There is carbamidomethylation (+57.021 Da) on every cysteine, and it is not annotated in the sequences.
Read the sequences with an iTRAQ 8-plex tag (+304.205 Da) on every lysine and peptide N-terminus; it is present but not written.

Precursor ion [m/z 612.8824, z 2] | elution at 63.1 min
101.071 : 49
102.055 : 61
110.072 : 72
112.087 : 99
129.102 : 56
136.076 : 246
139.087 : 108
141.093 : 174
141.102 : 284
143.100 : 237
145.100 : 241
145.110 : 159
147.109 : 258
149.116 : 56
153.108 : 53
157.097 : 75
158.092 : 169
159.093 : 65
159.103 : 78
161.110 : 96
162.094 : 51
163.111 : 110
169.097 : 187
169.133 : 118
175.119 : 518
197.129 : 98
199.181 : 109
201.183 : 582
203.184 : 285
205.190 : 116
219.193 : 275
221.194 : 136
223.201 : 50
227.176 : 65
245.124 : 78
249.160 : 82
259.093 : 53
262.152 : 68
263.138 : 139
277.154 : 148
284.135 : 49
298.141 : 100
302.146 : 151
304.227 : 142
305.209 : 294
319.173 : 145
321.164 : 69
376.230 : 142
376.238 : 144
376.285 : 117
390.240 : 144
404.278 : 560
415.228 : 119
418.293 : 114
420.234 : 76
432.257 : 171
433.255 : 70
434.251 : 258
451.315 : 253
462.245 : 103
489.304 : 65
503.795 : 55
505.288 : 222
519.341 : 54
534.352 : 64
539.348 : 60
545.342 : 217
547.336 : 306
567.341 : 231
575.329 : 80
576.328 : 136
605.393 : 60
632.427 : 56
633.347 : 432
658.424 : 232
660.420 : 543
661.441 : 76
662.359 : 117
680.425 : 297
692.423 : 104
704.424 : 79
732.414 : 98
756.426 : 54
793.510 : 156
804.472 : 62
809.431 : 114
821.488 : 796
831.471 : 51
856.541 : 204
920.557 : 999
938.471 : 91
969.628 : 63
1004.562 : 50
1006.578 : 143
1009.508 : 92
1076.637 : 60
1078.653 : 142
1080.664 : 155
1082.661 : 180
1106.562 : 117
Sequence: VYLLIGSR, confident, 99%
Elemental formula: C50[13C]7H97N14[15N]O14; Precursor error: -3.4 ppm; Cleavages seen: 7 of 7; Protein match: Olfactomedin-like protein 1 (OLFML1, Q6UWY5); Protein positions: 175-182; Species: Homo sapiens; Neutral mass: 1223.750 Da; Order not shown by the fragments: none
Assigned peaks: {"175.119": "y1", "262.152": "y2", "319.173": "y3", "432.257": "y4", "545.342": "y5", "658.424": "y6", "821.488": "y7", "404.278": "b1", "567.341": "b2", "680.425": "b3", "793.510": "b4", "158.092": "y1-NH3", "245.124": "y2-NH3", "302.146": "y3-NH3", "415.228": "y4-NH3", "804.472": "y7-NH3", "376.285": "a1", "539.348": "a2", "390.240": "int(YLL)", "112.087": "R-NH3 immonium", "136.076": "Y immonium"}
Looks chimeric with: AEAGVPAEFSIWTR (3+, m/z 613.33): y3 462.245, y4 575.329, b3 576.328, b4 633.347, y5 662.359, b5 732.414, y6 809.431, y7 938.471, y8 1009.508, y9 1106.562

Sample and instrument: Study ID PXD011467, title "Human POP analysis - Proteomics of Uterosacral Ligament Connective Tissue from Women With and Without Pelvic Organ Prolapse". Sample source (organism): Homo sapiens. Recorded for this sample: material: uterosacral ligament connective tissue. enzyme=trypsin. The mass spectrometer used for acquisition was Q Exactive.